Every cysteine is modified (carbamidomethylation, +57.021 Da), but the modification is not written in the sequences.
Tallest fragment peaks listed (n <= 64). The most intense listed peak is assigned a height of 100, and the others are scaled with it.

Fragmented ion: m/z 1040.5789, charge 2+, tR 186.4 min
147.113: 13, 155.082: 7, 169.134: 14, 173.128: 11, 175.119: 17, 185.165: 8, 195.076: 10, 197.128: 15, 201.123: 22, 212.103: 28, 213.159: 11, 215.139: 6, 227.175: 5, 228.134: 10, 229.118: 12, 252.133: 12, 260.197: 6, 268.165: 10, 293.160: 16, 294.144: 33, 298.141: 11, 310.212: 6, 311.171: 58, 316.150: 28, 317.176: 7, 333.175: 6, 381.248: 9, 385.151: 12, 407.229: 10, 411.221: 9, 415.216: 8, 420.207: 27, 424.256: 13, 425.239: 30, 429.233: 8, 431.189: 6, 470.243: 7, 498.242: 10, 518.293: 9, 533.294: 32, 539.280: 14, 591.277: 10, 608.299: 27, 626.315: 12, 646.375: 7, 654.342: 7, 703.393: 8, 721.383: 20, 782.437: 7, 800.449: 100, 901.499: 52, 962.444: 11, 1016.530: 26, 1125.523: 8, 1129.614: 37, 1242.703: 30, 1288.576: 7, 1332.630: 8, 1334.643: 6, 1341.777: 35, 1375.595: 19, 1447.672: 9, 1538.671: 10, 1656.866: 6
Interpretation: NPVLDSIVIIDTPGILSGEK (prob. 0.99)
Modified residues: none; Molecular formula: C93H158N22O31; Protein match: Eh domain containing/past-1-related (A0A3Q0KCZ7); Protein positions: 137-156; Taxon: Schistosoma mansoni; Observed mass: 2079.143 Da; Residues the ladder does not order: N1-P2, G18-E19
Annotation: 147.113 -> y1, 333.175 -> y3, 420.207 -> y4, 533.294 -> y5, 646.375 -> y6, 703.393 -> y7, 800.449 -> y8, 901.499 -> y9, 1016.530 -> y10, 1129.614 -> y11, 1242.703 -> y12, 1341.777 -> y13, 212.103 -> b2, 311.171 -> b3, 424.256 -> b4, 539.280 -> b5, 626.315 -> b6, 316.150 -> y3-NH3, 782.437 -> y8-H2O, 195.076 -> b2-NH3, 293.160 -> b3-H2O, 294.144 -> b3-NH3, 407.229 -> b4-NH3, 608.299 -> b6-H2O, 721.383 -> b7-H2O, 155.082 -> internal-PG, 169.134 -> internal-PV-CO, 173.128 -> internal-SI-CO, 185.165 -> internal-VL-CO, 197.128 -> internal-PV, 201.123 -> internal-SI, 213.159 -> internal-VL, 227.175 -> internal-II, 229.118 -> internal-LD, 268.165 -> internal-PGI, 310.212 -> internal-PVL, 381.248 -> internal-PGIL, 415.216 -> internal-VLDS, 425.239 -> internal-PVLD, 429.233 -> internal-LDSI

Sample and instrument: The sample is from Schistosoma mansoni. Conditions of this sample: material: male head; time: adult, 45 days after mouse infection; sex: male. Enzyme: trypsin.